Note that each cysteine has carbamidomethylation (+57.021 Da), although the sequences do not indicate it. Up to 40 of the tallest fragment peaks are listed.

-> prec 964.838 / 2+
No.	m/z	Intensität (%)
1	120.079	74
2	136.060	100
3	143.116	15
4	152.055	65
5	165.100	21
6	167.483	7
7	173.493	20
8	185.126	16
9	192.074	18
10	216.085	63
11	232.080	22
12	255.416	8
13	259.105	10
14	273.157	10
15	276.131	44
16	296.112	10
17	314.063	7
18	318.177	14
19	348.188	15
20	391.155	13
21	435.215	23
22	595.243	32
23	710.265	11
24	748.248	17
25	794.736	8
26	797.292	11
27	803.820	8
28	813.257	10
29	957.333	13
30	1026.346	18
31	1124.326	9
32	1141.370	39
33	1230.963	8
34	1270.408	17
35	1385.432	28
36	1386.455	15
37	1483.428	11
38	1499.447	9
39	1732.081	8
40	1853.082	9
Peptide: GLFQDEDS[Phospho]CSDCSYR[Label:13C(6)15N(4)] [very high]
Mods: phosphorylation on S8 and a heavy SILAC label on R15; Matched intensity: 49%; Protein: SHC SH2 domain-binding protein 1 (SHCBP1, Q8NEM2); Measured neutral mass: 1927.661 Da; Order not shown by the fragments: G1-F3, D5-D7
Annotated peaks: 120.08 [imm. F], 143.12 [a2], 185.13 [y1], 276.13 [FQ internal], 318.18 [b3], 348.19 [y2], 391.16 [FQD internal], 435.22 [y3], 595.24 [y4], 710.27 [y5], 797.29 [y6], 957.33 [y7], 1026.35 [y8-98], 1124.33 [y8], 1141.37 [y9-98], 1270.41 [y10-98], 1385.43 [y11-98], 1386.46 [y11-98 M+1], 1483.43 [y11]

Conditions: Sample origin: Homo sapiens. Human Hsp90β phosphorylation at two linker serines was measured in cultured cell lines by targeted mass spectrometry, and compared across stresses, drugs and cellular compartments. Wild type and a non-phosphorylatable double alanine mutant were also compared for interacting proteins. Acquired on Orbitrap Fusion.